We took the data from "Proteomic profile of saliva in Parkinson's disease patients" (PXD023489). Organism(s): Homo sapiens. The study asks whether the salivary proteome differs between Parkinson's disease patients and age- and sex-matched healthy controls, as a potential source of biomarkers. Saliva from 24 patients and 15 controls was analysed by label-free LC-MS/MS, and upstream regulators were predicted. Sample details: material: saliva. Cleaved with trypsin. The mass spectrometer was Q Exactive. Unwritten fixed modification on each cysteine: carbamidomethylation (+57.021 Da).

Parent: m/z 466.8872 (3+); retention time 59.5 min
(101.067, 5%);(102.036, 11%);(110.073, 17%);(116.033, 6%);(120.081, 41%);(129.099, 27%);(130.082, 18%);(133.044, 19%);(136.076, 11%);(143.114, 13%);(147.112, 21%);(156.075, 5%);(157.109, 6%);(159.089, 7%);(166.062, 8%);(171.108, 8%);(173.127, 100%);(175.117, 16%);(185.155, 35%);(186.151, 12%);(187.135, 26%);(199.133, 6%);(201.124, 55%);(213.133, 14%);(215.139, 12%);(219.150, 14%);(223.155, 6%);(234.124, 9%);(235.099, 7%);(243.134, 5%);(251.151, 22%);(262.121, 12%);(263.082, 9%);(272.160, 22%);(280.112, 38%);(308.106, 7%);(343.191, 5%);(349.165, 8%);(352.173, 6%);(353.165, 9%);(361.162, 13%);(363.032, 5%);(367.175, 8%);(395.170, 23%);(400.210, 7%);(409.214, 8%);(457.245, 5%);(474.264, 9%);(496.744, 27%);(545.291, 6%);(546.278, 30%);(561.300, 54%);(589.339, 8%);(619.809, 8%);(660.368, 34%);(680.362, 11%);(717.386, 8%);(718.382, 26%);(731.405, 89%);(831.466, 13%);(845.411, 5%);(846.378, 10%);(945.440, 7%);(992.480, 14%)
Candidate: CFVFDRPTNDK
ID confidence: very high
Modifications: only the fixed ones
Molecular formula: C61H91N17O19S
Calculated monoisotopic mass: 1397.6398 Da
Matched intensity: 19%
Backbone bonds with an ion: 5 of 10
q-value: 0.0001
Assignments: 120.081 (imm(F)), 280.112 (a2), 546.278 (y9++), 496.744 (y8++), 147.112 (y1), 133.044 (a1), 992.480 (y8), 619.809 (y10++), 308.106 (b2), 845.411 (y7)